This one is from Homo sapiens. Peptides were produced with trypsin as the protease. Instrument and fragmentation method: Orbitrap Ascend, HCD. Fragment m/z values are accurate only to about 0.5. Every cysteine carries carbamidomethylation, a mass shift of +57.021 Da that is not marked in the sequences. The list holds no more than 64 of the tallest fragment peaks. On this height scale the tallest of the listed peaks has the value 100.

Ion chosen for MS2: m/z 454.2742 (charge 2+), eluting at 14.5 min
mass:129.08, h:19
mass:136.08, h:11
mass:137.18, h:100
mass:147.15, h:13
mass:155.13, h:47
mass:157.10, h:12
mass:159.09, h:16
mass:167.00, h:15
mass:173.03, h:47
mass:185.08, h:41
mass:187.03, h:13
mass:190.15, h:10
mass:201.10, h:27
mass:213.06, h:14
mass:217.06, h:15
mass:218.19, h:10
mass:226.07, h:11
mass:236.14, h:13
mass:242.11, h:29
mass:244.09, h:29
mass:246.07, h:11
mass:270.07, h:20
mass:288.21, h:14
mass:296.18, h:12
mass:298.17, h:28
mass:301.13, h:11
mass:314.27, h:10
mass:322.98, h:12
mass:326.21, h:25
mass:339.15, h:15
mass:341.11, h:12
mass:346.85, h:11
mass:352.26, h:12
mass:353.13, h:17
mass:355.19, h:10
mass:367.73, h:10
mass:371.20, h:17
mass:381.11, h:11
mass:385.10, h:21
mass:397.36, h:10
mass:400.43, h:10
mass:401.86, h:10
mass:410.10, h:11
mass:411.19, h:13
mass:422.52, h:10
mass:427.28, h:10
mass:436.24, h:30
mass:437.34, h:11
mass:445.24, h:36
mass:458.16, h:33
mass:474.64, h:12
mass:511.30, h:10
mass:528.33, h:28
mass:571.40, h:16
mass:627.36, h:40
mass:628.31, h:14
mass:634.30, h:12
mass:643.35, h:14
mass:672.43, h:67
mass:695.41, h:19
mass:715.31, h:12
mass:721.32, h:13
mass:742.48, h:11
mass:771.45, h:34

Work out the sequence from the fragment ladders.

Precursor record: m/z 454.2742 | charge 2+ | neutral mass 906.534 Da.

Here is the y series, read from the C-terminus and starting from water plus a proton (19.018):
y 155.13: +136.11 = a gap (residues unknown)
y 270.07: +114.94 = D
y 371.20: +101.13 = T
y 458.16: +86.96 = S
y 571.40: +113.24 = L/I
y 672.43: +101.03 = T
y 771.45: +99.02 = V
Intact peptide (MH+) less the final y ion: 136.09 = a gap (residues unknown)

So far the sequence reads (136.09 Da)VTLSTD(136.11 Da), with masses in place of the unread parts. L is written for L/I.

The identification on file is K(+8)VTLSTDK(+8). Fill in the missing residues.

136.09: K(+8), 136.109 by calculation
136.11: K(+8), 136.109 by calculation
Its calculated mass is 906.536 Da, and the precursor gives 906.534.

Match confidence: 99%
Explained peaks:
* 137.18 = y1-H2O
* 155.13 = y1
* 236.14 = b2
* 270.07 = y2
* 371.20 = y3
* 445.24 = p-H2O^2
* 458.16 = y4
* 571.40 = y5
* 672.43 = y6
* 771.45 = y7